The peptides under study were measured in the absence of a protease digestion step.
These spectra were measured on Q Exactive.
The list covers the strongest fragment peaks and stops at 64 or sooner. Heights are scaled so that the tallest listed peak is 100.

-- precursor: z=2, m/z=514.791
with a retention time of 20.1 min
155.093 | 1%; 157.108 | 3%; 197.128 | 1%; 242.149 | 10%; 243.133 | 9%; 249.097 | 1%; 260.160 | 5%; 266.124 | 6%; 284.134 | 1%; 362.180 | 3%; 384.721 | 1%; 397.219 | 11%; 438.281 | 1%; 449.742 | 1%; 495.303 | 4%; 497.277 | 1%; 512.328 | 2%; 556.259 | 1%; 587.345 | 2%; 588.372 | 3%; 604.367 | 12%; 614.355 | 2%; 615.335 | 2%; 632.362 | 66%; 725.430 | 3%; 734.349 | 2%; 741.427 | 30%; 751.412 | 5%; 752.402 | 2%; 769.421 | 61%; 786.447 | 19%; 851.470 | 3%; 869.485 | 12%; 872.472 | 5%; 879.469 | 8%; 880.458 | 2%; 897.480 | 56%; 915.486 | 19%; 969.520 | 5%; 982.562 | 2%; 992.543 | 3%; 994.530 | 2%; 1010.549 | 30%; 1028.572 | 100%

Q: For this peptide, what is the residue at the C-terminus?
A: Leucine or isoleucine, L/I.

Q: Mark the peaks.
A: 260.160 is y2; 397.219 is y3; 872.472 is y8; 438.281 is b4; 495.303 is b5; 632.362 is b6; 769.421 is b7; 897.480 is b8; 242.149 is y2-H2O; 243.133 is y2-NH3; 614.355 is b6-H2O; 615.335 is b6-NH3; 751.412 is b7-H2O; 879.469 is b8-H2O; 880.458 is b8-NH3; 604.367 is a6; 741.427 is a7; 869.485 is a8; 1028.572 is precursor; 266.124 is internal-HQ

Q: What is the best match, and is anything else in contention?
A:
  RPALGHHQL | confident

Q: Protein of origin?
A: Leucine-rich repeat serine/threonine-protein kinase 1 (LRRK1, Q38SD2), residues 1462 to 1470.

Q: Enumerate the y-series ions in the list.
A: y2, y3 and y8.

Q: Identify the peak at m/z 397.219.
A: Identity of m/z 397.219: y3 - the last 3 residues (HQL), charge 1+.